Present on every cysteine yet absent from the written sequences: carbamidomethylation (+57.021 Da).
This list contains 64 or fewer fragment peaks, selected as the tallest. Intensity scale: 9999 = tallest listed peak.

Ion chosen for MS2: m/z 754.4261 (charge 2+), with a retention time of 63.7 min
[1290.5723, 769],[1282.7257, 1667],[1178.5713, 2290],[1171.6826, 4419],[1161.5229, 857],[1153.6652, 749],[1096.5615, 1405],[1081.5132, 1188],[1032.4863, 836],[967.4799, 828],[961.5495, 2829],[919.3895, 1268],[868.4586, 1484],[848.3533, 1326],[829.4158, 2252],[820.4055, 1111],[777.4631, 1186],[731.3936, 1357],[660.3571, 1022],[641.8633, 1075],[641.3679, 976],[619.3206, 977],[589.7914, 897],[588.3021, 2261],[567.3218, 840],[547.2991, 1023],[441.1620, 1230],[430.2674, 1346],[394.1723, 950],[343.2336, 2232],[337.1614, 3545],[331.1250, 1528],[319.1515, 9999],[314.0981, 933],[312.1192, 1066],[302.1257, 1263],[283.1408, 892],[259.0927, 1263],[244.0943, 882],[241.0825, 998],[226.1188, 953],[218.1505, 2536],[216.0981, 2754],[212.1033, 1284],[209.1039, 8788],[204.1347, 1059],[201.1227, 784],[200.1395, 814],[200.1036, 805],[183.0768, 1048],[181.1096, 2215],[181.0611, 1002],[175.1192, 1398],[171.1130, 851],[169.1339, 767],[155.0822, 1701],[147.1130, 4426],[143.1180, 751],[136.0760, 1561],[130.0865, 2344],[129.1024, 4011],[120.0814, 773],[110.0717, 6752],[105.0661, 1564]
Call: HAQPLPSPLHSPVK (confidence 99%)
Modified residues: none; Chemical formula: C69H110N20O18; Monoisotopic mass: 1506.8307 Da; Precursor mass error: +4.6 ppm; Matched intensity: 56%; Bonds covered: 8 of 13; Protein's organism: Caenorhabditis elegans; Measured neutral mass: 1506.838 Da
Fragment matches:
ion	m/z
imm. H	110.0717
y1-18	129.1024
y1-17	130.0865
y1	147.1130
a2	181.1096
internal AQ	200.1036
b2	209.1039
internal QP	226.1188
b3-18	319.1515
b3	337.1614
y3	343.2336
y4	430.2674
b5	547.2991
y5	567.3218
internal PSPLHS	619.3206
y12-18(2+)	641.3679
y12-17(2+)	641.8633
b7	731.3936
y7	777.4631
y9	961.5495
y11-18	1153.6652
y11	1171.6826
y12-17	1282.7257
Likely also present: SQDPNFDEQTSLK/2 at m/z 754.85, with b2 216.0981, b3 331.1250, y7 820.4055, y8 967.4799, y9 1081.5132, y10 1178.5713

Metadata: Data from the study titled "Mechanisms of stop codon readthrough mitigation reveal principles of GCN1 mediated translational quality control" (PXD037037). The study's record names Caenorhabditis elegans and Homo sapiens. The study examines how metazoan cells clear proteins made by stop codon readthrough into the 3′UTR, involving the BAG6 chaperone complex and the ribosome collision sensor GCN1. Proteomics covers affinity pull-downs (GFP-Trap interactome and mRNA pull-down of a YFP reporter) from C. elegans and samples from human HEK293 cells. Proteins were digested with trypsin. The spectra come from Q Exactive HF, and fragmentation was by HCD.